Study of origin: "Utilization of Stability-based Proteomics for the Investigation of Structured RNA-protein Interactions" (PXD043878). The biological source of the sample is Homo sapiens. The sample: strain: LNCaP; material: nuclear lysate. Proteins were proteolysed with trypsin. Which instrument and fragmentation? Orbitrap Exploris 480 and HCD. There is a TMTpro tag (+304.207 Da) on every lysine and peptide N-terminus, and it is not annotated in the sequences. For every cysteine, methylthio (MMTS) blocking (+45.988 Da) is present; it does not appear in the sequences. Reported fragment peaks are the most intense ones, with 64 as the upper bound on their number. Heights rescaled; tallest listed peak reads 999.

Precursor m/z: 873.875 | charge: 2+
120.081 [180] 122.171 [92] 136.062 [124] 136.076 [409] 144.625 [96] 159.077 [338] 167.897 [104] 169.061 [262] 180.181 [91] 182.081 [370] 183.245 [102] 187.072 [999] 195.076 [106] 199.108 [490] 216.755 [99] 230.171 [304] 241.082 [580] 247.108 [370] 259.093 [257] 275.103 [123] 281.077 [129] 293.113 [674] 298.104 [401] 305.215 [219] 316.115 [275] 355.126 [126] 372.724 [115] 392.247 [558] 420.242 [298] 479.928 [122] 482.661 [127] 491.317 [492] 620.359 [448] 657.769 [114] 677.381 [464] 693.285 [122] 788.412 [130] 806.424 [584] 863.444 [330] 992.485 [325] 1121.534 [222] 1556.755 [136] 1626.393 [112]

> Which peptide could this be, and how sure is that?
{"SVEGEGEEEGEEY": "99%"}

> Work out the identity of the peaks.
187.072 = int(EG), 293.113 = y2-H2O, 806.424 = b5, 241.082 = int(EE-H2O), 392.247 = b1, 491.317 = b2, 677.381 = b4, 620.359 = b3, 136.076 = Imm-Y, 298.104 = int(EGE-H2O), 182.081 = y1, 159.077 = int(EG-CO), 863.444 = b6, 992.485 = b7, 316.115 = int(EGE), 169.061 = int(EG-H2O), 259.093 = int(EE), 1121.534 = b8, 305.215 = cleaved tag, 788.412 = b5-H2O

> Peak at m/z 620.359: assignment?
m/z 620.359 corresponds to b3, i.e. the first 3 residues (SVE), charge 1+.

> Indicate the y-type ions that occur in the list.
y1.